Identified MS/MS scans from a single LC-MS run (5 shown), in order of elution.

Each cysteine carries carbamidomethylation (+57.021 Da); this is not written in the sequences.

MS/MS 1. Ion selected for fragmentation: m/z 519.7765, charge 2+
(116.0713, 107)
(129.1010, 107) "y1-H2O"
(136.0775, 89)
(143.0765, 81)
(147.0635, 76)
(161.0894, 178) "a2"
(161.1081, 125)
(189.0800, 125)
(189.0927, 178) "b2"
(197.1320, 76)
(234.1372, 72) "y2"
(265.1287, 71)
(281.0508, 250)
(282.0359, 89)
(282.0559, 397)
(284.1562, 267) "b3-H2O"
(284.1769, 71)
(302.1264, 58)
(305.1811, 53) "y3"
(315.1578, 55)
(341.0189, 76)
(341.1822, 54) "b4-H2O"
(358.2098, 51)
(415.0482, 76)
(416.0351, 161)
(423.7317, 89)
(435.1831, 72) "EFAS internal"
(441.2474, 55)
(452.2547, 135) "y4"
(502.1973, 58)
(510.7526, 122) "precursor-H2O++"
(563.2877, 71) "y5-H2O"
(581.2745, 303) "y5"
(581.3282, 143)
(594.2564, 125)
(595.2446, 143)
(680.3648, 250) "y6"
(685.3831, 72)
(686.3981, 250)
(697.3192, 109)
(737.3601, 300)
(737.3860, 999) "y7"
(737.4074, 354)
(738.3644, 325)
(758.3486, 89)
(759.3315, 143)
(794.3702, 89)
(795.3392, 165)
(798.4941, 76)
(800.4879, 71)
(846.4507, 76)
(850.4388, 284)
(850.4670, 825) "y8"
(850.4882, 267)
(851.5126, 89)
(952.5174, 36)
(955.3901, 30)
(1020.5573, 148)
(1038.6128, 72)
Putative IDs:
1. STIGVEFASK - 0.99

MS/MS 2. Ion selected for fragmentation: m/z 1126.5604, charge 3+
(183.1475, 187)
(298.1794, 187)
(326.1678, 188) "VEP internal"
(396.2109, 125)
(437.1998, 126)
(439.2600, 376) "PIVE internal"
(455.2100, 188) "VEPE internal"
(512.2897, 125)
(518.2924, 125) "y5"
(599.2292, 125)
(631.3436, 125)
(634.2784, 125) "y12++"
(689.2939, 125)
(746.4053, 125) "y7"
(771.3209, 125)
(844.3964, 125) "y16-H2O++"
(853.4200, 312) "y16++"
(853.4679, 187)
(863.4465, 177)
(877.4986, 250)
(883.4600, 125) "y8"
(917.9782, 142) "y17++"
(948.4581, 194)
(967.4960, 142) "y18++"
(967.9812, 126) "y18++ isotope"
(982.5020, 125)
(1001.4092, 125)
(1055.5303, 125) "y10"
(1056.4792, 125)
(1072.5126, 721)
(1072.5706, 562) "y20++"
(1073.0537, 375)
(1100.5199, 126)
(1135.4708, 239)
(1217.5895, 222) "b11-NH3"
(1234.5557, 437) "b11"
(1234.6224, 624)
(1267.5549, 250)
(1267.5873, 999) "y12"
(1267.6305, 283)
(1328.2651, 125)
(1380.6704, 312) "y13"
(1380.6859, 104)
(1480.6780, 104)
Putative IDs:
1. YASICQQNGLVPIVEPEVLPDGDHDLATAQK - 0.90

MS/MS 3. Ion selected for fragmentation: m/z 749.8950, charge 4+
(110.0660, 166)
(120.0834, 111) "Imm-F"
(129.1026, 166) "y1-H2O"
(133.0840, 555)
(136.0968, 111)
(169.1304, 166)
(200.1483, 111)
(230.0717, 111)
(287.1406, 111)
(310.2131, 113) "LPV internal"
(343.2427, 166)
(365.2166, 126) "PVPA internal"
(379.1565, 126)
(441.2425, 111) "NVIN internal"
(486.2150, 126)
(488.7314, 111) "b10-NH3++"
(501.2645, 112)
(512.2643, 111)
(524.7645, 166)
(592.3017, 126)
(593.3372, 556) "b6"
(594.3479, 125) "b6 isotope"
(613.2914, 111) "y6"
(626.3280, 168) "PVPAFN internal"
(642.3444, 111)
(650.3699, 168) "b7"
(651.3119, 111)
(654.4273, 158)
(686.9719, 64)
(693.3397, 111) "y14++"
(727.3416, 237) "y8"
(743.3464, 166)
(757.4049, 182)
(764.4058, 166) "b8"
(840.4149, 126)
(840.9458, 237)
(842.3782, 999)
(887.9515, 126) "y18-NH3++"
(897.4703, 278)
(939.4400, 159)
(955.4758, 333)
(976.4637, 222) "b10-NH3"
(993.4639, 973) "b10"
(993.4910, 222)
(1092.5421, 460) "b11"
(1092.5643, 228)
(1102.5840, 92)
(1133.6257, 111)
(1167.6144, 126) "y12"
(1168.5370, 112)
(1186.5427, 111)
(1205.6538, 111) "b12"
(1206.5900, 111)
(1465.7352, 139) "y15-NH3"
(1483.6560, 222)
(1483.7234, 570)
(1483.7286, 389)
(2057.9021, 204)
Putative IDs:
1. HIASLAGNNDVILPVPAFNVINGGSHAGNK - 0.90

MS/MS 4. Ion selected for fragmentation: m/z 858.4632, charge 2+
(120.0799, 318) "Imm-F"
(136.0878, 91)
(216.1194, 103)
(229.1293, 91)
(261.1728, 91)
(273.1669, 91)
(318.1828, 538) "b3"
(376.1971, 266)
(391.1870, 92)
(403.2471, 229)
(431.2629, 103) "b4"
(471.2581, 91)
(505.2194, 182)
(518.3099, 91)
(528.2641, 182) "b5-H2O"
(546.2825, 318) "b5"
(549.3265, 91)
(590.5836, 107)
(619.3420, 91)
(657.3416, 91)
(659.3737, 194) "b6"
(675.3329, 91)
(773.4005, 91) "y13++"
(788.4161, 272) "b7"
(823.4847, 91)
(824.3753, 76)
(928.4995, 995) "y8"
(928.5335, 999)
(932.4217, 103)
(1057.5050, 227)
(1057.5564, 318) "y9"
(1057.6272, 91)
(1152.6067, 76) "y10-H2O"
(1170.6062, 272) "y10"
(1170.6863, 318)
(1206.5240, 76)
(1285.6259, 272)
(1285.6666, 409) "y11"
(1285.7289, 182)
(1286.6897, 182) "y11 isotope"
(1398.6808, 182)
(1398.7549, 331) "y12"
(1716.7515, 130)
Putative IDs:
1. AVFIDLEPTVIDEVR - 0.90

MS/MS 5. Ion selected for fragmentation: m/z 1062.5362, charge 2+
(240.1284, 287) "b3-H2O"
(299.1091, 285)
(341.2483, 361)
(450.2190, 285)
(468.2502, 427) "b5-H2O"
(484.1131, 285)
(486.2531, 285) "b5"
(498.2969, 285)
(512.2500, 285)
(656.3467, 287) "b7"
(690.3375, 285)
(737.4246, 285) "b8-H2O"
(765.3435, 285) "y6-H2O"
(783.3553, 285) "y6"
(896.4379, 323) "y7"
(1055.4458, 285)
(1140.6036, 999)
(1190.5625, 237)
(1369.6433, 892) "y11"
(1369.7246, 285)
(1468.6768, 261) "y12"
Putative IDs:
1. GTVEVVAVNDPFIDLNYMK - 0.90

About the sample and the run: Organism of origin: Opisthorchis viverrini. Sample details: material: 120k extracellular vesicles from adult worm excretory/secretory products; medium: RPMI 1640 with 1% glucose; extract: intravesicular cargo proteins (sonication release); fraction: gel slice 5. The sample was digested using trypsin. Note that the instrument was TripleTOF 6600.